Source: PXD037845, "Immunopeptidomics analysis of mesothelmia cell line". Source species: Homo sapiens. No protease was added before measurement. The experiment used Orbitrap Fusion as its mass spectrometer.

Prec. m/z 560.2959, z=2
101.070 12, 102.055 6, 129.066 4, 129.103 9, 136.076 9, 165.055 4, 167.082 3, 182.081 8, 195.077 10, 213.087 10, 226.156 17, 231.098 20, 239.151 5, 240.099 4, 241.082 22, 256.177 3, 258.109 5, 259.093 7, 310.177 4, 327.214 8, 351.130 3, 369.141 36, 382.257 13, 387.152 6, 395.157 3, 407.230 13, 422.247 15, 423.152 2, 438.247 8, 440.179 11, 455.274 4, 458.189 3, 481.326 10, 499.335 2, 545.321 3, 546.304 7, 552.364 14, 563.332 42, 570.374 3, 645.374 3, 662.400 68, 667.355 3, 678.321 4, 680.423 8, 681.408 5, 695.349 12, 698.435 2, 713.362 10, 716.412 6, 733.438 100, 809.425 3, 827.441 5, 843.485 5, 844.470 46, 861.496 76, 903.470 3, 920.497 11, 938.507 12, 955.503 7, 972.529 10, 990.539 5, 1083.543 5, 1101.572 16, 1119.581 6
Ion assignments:
| m/z | ion |
|---|---|
| 182.081 | y(1) +Y |
| 310.177 | y(2) +K |
| 407.230 | y(3) +P |
| 563.332 | y(4) +R |
| 662.400 | y(5) +V |
| 733.438 | y(6) +A |
| 861.496 | y(7) +Q |
| 990.539 | y(8) +E |
| 259.093 | b(2) +EE |
| 387.152 | b(3) +Q |
| 458.189 | b(4) +A |
| 713.362 | b(6) +VR |
| 938.507 | b(8) +PK |
| 545.321 | y(4)-H2O |
| 546.304 | y(4)-NH3 |
| 645.374 | y(5)-NH3 |
| 716.412 | y(6)-NH3 |
| 844.470 | y(7)-NH3 |
| 972.529 | y(8)-H2O |
| 241.082 | b(2)-H2O |
| 369.141 | b(3)-H2O |
| 440.179 | b(4)-H2O |
| 695.349 | b(6)-H2O |
| 920.497 | b(8)-H2O |
| 102.055 | a(1) |
| 231.098 | a(2) |
| 1119.581 | prec |
| 226.156 | int PK |
| 240.099 | int EQ-H2O |
| 256.177 | int VR |
| 258.109 | int EQ |
| 327.214 | int AVR |
| 382.257 | int RPK |
| 455.274 | int QAVR |
| 481.326 | int VRPK |
| 136.076 | imm. Y |
Shortlist:
#1 EEQAVRPKY - 99%
Formula: C49H78N14O16
Monoisotopic mass: 1118.5720 Da
Mass error: +4.7 ppm
Matched intensity: 78%
Cleavages seen: 8 of 8
From protein: G2/mitotic-specific cyclin-B1 (CCNB1, P14635)
Residues: 183-191
Protein's organism: Homo sapiens
Neutral mass: 1118.577 Da
Order not fixed by the main ion series: none